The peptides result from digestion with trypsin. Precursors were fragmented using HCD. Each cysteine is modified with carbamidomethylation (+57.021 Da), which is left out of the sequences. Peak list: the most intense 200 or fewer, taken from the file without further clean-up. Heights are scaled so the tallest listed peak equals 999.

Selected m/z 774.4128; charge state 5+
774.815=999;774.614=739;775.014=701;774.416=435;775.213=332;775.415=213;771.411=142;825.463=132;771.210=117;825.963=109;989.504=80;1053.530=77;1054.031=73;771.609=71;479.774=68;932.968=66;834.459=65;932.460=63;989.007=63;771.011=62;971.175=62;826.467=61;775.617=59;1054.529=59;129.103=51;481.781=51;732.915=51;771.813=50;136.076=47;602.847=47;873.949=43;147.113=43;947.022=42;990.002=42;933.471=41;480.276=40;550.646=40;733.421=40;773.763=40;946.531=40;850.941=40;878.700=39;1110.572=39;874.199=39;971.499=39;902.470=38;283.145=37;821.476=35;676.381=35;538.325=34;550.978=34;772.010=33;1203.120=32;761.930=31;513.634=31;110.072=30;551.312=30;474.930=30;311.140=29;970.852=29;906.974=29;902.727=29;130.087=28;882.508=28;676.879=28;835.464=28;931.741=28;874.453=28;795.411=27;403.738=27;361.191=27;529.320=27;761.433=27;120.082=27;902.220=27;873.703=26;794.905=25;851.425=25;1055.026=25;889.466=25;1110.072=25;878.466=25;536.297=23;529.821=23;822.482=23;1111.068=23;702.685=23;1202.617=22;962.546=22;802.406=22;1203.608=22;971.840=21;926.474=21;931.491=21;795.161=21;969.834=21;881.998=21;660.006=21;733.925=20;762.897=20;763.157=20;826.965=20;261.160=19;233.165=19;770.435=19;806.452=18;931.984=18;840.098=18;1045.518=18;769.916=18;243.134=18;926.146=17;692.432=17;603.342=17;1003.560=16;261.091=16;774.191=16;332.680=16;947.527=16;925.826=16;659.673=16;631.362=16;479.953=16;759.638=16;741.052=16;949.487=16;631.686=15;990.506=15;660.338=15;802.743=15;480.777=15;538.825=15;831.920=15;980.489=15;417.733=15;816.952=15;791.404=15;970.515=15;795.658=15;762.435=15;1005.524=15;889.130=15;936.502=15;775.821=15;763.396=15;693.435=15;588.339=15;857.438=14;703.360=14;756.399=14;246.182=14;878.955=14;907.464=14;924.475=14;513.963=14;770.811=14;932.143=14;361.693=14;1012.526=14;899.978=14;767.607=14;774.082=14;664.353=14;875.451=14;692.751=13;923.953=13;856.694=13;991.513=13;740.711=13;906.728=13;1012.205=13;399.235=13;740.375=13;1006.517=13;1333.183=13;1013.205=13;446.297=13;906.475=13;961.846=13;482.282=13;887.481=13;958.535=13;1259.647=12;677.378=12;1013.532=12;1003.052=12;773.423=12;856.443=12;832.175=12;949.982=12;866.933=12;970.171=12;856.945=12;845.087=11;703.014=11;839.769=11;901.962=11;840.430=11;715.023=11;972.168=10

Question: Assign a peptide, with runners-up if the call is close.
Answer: RLEHQGIKIEFIGQIELYYDRGNHHEFVSLVK (0.99)

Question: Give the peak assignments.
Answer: prec^5 iso2 at 774.815, prec^5 iso1 at 774.614, prec^5 iso3 at 775.014, prec^5 at 774.416, prec-NH3^5 iso2 at 771.411, b14^2 at 825.463, prec-NH3^5 iso1 at 771.210, b14^2 iso1 at 825.963, y16^2 iso1 at 989.504, y17^2 at 1053.530, y17^2 iso1 at 1054.031, prec-NH3^5 iso3 at 771.609, y8^2 at 479.774, y15^2 iso1 at 932.968, b7 at 834.459, y15^2 at 932.460, y16^2 at 989.007, prec-NH3^5 at 771.011, b14^2 iso2 at 826.467, y17^2 iso2 at 1054.529, y1-H2O at 129.103, b8^2 at 481.781, b12^2 at 732.915, immonium Y at 136.076, b10^2 at 602.847, y1 at 147.113, y16^2 iso2 at 990.002, y15^2 iso2 at 933.471, y8^2 iso1 at 480.276, b14^3 at 550.646, b12^2 iso1 at 733.421, b16^2 at 946.531, y14^2 at 850.941, y18^2 iso1 at 1110.572, y7 at 821.476, b11^2 at 676.381, b9^2 at 538.325, b14^3 iso1 at 550.978, y20^2 iso1 at 1203.120, b13^2 iso1 at 761.930, immonium H at 110.072, b14^3 iso2 at 551.312, y12^3 at 474.930, y1-NH3 at 130.087, b11^2 iso1 at 676.879, b7 iso1 at 835.464, b6^2 at 361.191, b9-H2O^2 at 529.320, b13^2 at 761.433, immonium F at 120.082, y17^2 iso3 at 1055.026, y18^2 at 1110.072, b4 at 536.297, b9-H2O^2 iso1 at 529.821, y7 iso1 at 822.482, y18^2 iso2 at 1111.068, y17^3 at 702.685, y20^2 at 1202.617, b8 at 962.546, b15^2 at 881.998, y16^3 iso1 at 660.006, b12^2 iso2 at 733.925, b14^2 iso3 at 826.965, internal FI at 261.160, internal FI-CO at 233.165, y21^3 iso1 at 840.098, internal LE at 243.134, y6 at 692.432, b5^2 at 332.680, y16^3 at 659.673, b16^3 at 631.362, y18^3 iso2 at 741.052, y16^2 iso3 at 990.506, y16^3 iso2 at 660.338, y8^2 iso2 at 480.777, b9^2 iso1 at 538.825, y16-NH3^2 at 980.489, b7^2 at 417.733, b14-NH3^2 at 816.952, b13^2 iso2 at 762.435, y6 iso1 at 693.435, b15^3 at 588.339, b6-H2O at 703.360, y2 at 246.182, prec-H2O^5 at 770.811, b6^2 iso1 at 361.693, b5 at 664.353, y15-NH3^2 at 923.953, y18^3 iso1 at 740.711, y25^3 at 1012.205, b3 at 399.235, y18^3 at 740.375, y4 at 446.297, b8^2 iso1 at 482.282, y8 at 958.535, b11^2 iso2 at 677.378, y17^3 iso1 at 703.014, y21^3 at 839.769, y21^3 iso2 at 840.430

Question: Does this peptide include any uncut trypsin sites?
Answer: Count: 3. Location: after R1, K8 and R21.